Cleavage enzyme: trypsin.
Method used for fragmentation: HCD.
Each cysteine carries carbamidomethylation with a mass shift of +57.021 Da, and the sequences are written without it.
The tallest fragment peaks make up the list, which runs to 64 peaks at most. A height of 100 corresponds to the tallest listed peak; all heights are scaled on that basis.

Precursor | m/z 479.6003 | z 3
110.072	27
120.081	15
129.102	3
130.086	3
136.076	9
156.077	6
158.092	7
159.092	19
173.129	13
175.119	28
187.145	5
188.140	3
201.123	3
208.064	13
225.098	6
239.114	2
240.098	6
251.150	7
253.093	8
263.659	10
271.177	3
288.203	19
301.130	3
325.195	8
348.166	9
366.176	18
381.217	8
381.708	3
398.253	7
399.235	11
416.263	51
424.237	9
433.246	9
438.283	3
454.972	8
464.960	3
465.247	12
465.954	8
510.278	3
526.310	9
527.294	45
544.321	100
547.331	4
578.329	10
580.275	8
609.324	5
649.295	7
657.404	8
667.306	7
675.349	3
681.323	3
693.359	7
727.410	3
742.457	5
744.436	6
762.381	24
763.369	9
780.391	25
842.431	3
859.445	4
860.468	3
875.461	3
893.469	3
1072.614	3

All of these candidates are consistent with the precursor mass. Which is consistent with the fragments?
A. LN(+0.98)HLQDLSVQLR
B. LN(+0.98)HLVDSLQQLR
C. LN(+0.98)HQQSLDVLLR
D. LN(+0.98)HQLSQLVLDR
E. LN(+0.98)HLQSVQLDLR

B
How many b and y ions does each candidate match? 4 for A, 11 for B, 3 for C, 2 for D and 3 for E.

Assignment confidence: secure, 98%
Identified fragments: 110.072 is imm(H); 158.092 is y1-NH3; 175.119 is y1; 201.123 is a2; 225.098 is internal N(+0.98)H-CO; 251.150 is internal HL; 253.093 is internal N(+0.98)H; 271.177 is y2-NH3; 288.203 is y2; 348.166 is b3-H2O; 366.176 is b3; 398.253 is y3-H2O; 399.235 is y3-NH3; 416.263 is y3; 465.247 is internal N(+0.98)HLV; 526.310 is y4-H2O; 527.294 is y4-NH3; 544.321 is y4; 578.329 is b5; 657.404 is y5; 675.349 is b6-H2O; 693.359 is b6; 727.410 is y6-NH3; 744.436 is y6; 762.381 is b7-H2O; 763.369 is b7-NH3; 780.391 is b7; 842.431 is y7-NH3; 875.461 is b8-H2O; 893.469 is b8